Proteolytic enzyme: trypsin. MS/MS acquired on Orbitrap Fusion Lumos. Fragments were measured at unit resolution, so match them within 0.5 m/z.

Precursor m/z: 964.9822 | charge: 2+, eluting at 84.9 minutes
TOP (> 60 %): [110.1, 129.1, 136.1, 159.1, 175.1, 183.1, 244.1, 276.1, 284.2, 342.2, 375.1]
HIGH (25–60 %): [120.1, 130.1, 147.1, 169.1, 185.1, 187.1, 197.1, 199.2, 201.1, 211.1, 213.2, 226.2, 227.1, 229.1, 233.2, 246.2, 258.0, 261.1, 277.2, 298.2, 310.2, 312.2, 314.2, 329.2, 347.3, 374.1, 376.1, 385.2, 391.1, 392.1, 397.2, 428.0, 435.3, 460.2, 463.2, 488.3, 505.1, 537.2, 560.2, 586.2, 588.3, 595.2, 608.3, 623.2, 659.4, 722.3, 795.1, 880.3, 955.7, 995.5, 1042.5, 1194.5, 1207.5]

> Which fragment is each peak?
110.1: immonium H
120.1: immonium F
175.1: y1
185.1: a2
213.2: b2
276.1: y2
298.2: a3
463.2: b4
623.2: b5
722.3: b6
880.3: y7
995.5: y8
1207.5: y10

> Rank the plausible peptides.
[Gln->pyro-Glu]-QTIHC[Carbamidomethyl]VLVDESQFLTR, 0.99

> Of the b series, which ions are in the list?
b2, b4, b5 and b6.

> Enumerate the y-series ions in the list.
y1, y2, y7, y8 and y10.

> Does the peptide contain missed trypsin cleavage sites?
It has none.